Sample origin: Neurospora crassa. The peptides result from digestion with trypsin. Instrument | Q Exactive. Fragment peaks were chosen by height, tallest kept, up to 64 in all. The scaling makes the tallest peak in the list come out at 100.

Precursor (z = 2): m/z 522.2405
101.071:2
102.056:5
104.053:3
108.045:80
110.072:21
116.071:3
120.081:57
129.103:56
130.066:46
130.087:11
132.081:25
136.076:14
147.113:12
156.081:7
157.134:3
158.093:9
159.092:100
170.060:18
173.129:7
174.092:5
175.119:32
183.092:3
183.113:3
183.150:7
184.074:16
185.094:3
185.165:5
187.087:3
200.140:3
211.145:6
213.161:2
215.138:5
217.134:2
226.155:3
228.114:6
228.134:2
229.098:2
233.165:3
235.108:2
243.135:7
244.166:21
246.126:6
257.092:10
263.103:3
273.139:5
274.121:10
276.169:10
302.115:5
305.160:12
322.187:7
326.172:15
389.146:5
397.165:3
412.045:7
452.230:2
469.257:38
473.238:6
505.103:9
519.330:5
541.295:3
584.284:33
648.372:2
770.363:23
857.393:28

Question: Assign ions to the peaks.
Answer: imm. F at 120.081, y_1-NH3 at 158.093, imm. W at 159.092, y_1 at 175.119, int DF-CO at 235.108, a_2 at 246.126, int DF at 263.103, b_2 at 274.121, int WD at 302.115, y_2-NH3 at 305.160, y_2 at 322.187, int SWD at 389.146, y_3-NH3 at 452.230, y_3 at 469.257, y_4 at 584.284, y_5 at 770.363, y_6 at 857.393

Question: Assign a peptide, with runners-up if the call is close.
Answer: WSWDFFR
Reliability: 0.99

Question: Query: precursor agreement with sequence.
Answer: Since the calculated m/z is 522.2403, the error works out to +0.3 ppm.

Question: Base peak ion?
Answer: Ion imm. W is the peak at m/z 159.092: the immonium ion of tryptophan.

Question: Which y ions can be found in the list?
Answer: y1, y2, y3, y4, y5 and y6.